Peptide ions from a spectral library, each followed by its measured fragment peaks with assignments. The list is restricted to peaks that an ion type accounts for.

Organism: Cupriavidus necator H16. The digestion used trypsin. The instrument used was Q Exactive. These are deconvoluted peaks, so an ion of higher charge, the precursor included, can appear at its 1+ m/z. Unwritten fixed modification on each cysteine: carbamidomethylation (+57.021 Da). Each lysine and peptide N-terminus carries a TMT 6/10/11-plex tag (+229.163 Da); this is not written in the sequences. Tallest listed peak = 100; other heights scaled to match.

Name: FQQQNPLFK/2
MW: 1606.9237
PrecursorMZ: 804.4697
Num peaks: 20
101.072 6 imm(Q)
120.082 12 imm(F)
230.171 94 tag ion
349.246 8 a1
376.277 29 y1
377.240 13 b1
477.303 3 a2
505.298 14 b2
523.347 18 y2
605.363 4 a3
633.357 10 b3
733.421 6 a4
733.482 36 y4
761.416 13 b4
847.462 4 a5
847.532 8 y5
875.458 23 b5
1085.596 11 b7
1232.662 4 b8
1607.934 100 p
ID confidence: 0.99

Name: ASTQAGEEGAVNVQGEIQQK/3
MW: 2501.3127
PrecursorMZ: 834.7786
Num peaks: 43
101.072 13 imm(Q)
102.056 20 imm(E)
159.078 11 internal-GE-CO
186.125 21 internal-VN-CO
187.073 31 internal-GE
214.120 28 internal-VN
228.136 11 internal-VQ
230.172 100 tag ion
258.110 15 internal-AGE
259.095 8 internal-EE
273.214 10 a1
298.105 12 internal-GEE-H2O
301.210 30 b1
315.132 12 internal-QGE
316.116 17 internal-GEE
342.179 8 internal-NVQ
376.278 79 y1
489.290 10 b3
504.337 51 y2
615.368 19 y3-NH3
617.349 54 b4
632.396 55 y3
660.389 9 a5
688.386 89 b5
745.407 69 b6
745.478 36 y4
846.456 11 a7
870.456 10 y14-H2O²⁺
874.449 81 b7
874.525 10 y5
931.544 69 y6
1003.493 59 b8
1042.501 19 b9-H2O
1042.580 25 y7-NH3
1059.606 34 y7
1060.513 83 b9
1103.562 9 a10
1131.551 70 b10
1158.665 11 y8
1230.622 24 b11
1272.714 15 y9
1344.659 19 b12
1443.733 22 b13
ID confidence: 0.99

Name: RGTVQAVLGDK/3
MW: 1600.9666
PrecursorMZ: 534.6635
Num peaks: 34
101.072 7 imm(Q)
112.088 2 imm(R-NH3)
143.119 3 internal-AV-CO
171.114 4 internal-AV
193.640 2 b1²⁺
200.104 2 internal-QA
230.171 24 tag ion
299.173 2 internal-VQA
376.278 38 y1
491.305 11 y2
516.349 5 a3
527.316 5 b3-NH3
544.343 5 b3
548.326 70 y3
615.417 16 a4
626.383 9 b4-NH3
643.410 9 b4
661.410 52 y4
743.476 28 a5
754.443 10 b5-NH3
760.479 10 y5
771.471 93 b5
814.513 61 a6
825.480 13 b6-NH3
831.516 6 y6
842.508 100 b6
913.582 39 a7
924.550 4 b7-NH3
941.577 52 b7
1026.666 4 a8
1054.661 11 b8
1111.684 3 b9
1226.710 7 b10
1601.982 44 p
ID confidence: 0.99